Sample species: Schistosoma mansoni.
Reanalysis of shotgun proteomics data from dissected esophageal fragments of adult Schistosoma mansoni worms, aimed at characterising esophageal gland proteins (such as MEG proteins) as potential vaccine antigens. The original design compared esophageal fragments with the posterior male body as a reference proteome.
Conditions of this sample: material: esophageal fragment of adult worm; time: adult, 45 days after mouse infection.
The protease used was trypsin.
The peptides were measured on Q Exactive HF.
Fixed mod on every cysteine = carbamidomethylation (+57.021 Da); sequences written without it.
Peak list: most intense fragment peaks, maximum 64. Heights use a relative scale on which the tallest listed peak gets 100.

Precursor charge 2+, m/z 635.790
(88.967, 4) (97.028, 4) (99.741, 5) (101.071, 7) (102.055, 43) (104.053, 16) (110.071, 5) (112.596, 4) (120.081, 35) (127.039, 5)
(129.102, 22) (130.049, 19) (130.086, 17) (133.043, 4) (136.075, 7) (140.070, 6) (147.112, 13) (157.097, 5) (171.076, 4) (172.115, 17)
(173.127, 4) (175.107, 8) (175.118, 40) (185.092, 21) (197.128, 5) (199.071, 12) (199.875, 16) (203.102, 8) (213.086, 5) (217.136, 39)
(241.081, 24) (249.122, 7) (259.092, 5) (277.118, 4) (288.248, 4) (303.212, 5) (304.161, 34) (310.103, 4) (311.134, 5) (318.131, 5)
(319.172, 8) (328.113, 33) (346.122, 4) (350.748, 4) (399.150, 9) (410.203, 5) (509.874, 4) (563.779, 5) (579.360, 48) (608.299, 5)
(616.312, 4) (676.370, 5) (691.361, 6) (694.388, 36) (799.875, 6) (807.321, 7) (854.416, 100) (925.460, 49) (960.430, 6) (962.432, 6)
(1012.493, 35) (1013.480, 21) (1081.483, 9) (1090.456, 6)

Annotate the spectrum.
175.12: y1 | 303.21: y2 | 579.36: y4 | 694.39: y5 | 854.42: y6 | 925.46: y7 | 1012.49: y8 | 130.05: b1 | 259.09: b2 | 346.12: b3 | 676.37: y5-H2O | 241.08: b2-H2O | 328.11: b3-H2O | 399.15: b4-H2O | 102.06: a1 | 318.13: a3 | 133.04: Imm-C(cam) | 136.08: Imm-Y

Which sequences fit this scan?
- [Acetyl]-SESACDYLKR	very strong

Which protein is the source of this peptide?
Robl_LC7 domain-containing protein (G4LWW9), residues 2 to 11.

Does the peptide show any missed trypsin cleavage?
It contains 1, located after K9.

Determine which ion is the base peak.
m/z 854.416 is due to y6, that is, the last 6 residues (CDYLKR), charge 1+.